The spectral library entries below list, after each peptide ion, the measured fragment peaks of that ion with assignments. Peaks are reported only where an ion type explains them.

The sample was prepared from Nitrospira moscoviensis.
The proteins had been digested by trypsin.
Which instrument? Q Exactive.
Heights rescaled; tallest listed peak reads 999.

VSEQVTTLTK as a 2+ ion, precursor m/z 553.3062
84.044 288 imm(E-H2O)
84.081 999 imm(K-NH3)
86.096 754 imm(L/I)
101.071 426 imm(Q)
102.055 507 imm(E)
129.101 562 y1-H2O
130.085 353 y1-NH3
147.112 676 y1
159.112 796 a2
169.096 378 b2-H2O
187.107 536 b2
189.086 415 int(SE-CO)
199.070 150 int(SE-H2O)
217.081 269 int(SE)
230.148 150 y2-H2O
240.096 639 int(EQ-H2O)
248.159 601 y2
258.107 143 int(EQ)
298.137 225 b3-H2O
345.137 296 int(SEQ)
361.242 283 y3
386.728 196 y7-H2O++
444.204 122 b4
462.290 434 y4
563.336 797 y5
662.403 610 y6
773.431 244 y7-NH3
790.464 314 y7
919.498 269 y8
1006.530 370 y9
Confidence: almost certain, 99%

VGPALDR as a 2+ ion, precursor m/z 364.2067
70.066 790 imm(P)
72.081 999 imm(V)
86.097 117 imm(L/I)
112.087 16 imm(R-NH3)
127.086 159 int(GP-CO)
129.102 107 a2
141.101 157 int(PA-CO)
155.080 99 int(GP)
157.096 111 b2
157.108 12 y1-H2O
157.133 24 int(AL-CO)
158.092 19 y1-NH3
169.096 126 int(PA)
175.118 309 y1
185.128 19 int(AL)
226.117 46 int(GPA)
273.118 34 y2-NH3
282.179 13 int(PAL)
286.162 519 y5++
290.144 48 y2
306.161 14 y6-NH3++
314.674 33 y6++
386.201 13 y3-NH3
397.205 16 int(PALD)
403.227 264 y3
457.238 12 y4-NH3
474.265 533 y4
571.317 107 y5
611.311 14 y6-NH3
628.339 190 y6
Confidence: almost certain, 99%

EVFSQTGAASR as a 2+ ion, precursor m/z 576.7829
84.044 69 imm(E-H2O)
101.071 156 imm(Q)
102.055 64 a1
120.080 999 imm(F)
158.091 34 y1-NH3
175.118 170 y1
201.122 948 a2
207.112 119 int(FS-CO)
211.107 141 b2-H2O
216.097 75 int(SQ)
217.096 63 int(FS-H2O)
229.117 341 b2
230.113 57 int(QT)
235.106 96 int(FS)
245.124 40 y2-NH3
262.150 76 y2
333.187 96 y3
336.673 94 y7-H2O++
358.176 63 b3-H2O
404.224 59 y4
445.208 42 b4-H2O
453.723 34 y9-H2O++
461.244 358 y5
544.279 36 y6-H2O
562.292 487 y6
672.340 43 y7-H2O
673.326 91 y7-NH3
690.350 212 y7
759.369 63 y8-H2O
760.359 69 y8-NH3
777.380 452 y8
924.448 388 y9
Confidence: almost certain, 99%